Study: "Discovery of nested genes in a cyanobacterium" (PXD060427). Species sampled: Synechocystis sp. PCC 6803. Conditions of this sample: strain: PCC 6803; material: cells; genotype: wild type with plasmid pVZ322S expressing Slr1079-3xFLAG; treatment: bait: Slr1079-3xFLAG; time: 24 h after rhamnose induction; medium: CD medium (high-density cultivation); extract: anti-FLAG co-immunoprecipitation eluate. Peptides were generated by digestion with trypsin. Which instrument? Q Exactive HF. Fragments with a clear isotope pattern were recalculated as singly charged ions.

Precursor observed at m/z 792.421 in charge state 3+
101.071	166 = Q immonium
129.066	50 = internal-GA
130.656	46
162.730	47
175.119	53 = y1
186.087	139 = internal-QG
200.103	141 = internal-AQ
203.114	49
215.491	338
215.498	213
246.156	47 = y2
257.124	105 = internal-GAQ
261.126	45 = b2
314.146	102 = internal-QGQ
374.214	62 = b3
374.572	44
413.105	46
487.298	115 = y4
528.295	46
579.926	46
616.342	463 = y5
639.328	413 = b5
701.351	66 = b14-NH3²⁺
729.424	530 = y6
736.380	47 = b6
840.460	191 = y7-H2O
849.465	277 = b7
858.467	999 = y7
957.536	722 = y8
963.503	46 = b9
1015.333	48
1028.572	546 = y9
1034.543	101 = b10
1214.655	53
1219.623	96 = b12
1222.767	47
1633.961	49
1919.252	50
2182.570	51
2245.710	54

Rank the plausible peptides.
- IM(ox)IHQPLGGAQGQAVEIEIQAR (confidence 99%)

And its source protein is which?
ATP-dependent Clp protease proteolytic subunit 2 (clpP2, Q59993), residues 140 to 161.

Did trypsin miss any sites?
Zero.